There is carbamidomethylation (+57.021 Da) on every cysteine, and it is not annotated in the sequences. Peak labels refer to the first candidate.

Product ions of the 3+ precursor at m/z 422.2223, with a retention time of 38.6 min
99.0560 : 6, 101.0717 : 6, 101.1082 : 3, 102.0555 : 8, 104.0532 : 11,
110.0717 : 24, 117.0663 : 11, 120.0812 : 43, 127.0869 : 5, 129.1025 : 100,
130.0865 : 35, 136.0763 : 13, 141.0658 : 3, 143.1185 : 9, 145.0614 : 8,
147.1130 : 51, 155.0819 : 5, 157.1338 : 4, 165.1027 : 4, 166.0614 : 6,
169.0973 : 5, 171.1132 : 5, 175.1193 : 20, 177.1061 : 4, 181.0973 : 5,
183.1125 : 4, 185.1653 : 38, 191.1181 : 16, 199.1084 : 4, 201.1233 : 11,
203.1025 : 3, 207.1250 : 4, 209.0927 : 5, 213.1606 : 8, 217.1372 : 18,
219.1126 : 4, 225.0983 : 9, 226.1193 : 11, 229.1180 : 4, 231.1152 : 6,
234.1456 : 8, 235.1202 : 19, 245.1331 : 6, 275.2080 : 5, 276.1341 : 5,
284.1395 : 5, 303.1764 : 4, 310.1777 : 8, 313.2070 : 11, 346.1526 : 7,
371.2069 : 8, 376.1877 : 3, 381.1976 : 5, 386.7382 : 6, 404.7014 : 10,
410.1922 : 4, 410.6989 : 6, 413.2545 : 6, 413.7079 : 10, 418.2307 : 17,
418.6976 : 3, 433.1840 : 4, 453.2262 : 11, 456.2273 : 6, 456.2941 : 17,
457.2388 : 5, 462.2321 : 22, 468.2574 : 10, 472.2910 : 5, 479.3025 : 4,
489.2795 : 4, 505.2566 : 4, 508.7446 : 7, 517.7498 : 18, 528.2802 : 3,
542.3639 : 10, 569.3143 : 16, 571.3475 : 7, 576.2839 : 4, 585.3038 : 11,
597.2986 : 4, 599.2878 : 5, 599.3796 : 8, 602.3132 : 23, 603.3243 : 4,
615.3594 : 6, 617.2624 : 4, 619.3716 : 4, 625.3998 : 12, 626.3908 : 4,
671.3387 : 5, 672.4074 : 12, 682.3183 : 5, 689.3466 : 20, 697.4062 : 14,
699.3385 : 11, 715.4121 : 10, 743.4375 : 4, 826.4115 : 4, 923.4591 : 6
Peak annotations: 101.1082 imm K; 102.0555 imm E; 110.0717 imm H; 129.1025 y1-H2O; 130.0865 y1-NH3; 147.1130 y1; 185.1653 a2; 213.1606 b2; 234.1456 y2; 404.7014 y8-H2O++; 413.7079 y8++; 418.2307 y4; 453.2262 y9-H2O++; 462.2321 y9++; 505.2566 y5; 517.7498 y10-H2O++; 576.2839 y11++; 602.3132 y6; 671.3387 y7-H2O; 689.3466 y7; 826.4115 y8; 923.4591 y9
Peptide matches:
1. LVEPHSPSPSSK, probability 99%
PTMs: none; Formula: C55H89N15O19; Theoretical neutral mass: 1263.6459 Da; Bond coverage: 10 of 11; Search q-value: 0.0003; Protein match: Zinc finger protein 609 (ZNF609, O15014); Residues: 571-582; Order not fixed by the main ion series: P9-S10

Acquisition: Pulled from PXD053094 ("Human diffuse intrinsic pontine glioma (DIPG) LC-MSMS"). The sample comes from Homo sapiens. Sample conditions: material: anti-Flag immunoprecipitate from whole-cell lysate; extract: Flag affinity pull-down, SDS-PAGE gel bands. The proteins underwent trypsin digestion. Acquisition: HCD on Q Exactive HF.